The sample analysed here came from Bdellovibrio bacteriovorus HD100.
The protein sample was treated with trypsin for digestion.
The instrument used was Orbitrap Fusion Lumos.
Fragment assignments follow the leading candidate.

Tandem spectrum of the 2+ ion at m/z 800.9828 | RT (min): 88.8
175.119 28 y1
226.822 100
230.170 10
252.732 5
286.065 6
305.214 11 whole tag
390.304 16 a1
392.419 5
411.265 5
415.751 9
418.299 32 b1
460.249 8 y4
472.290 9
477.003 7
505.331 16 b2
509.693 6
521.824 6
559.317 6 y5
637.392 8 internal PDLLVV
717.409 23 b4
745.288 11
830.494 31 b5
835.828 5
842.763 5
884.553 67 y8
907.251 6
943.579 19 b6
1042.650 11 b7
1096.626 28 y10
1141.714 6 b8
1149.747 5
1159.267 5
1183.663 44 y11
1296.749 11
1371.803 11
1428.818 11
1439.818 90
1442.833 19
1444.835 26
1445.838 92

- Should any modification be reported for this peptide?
  Yes. Modification(s): a TMTpro tag on the N-terminus.

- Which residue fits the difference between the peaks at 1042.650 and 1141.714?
  The peaks are 99.064 apart, matching valine (V) with residue mass 99.068.

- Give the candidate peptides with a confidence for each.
  (tmtpro)-LSPDLLVVLGDR (secure)

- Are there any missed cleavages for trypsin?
  Zero missed sites.

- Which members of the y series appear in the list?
  y1, y4, y5, y8, y10 and y11.